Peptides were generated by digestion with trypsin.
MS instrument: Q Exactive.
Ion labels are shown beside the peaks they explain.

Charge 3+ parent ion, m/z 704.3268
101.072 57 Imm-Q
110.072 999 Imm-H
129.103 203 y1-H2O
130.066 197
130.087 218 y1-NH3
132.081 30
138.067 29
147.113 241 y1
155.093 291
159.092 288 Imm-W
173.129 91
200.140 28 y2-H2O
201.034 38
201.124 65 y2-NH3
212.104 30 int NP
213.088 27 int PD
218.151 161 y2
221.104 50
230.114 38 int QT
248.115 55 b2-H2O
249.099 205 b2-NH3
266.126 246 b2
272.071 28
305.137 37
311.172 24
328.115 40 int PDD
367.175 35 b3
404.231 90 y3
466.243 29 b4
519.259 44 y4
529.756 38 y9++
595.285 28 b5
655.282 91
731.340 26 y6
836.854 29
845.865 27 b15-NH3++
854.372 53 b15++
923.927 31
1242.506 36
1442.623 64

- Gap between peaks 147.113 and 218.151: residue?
  The gap amounts to 71.038; the matching residue is alanine (A) at residue mass 71.037.

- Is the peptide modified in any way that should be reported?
  No, none.

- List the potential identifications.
  HQTVEQNTDGRNPDDWAK
Probability: 99%

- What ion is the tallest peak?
  You are looking at Imm-H at m/z 110.072, which corresponds to the immonium ion of histidine.

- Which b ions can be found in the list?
  b2, b3, b4, b5 and b15.

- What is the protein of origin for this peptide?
  Serotransferrin (TF, P27425), residues 562 to 579.

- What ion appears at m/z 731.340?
  The peak at m/z 731.340 is the ion y6, which here means the last 6 residues (PDDWAK), charge 1+.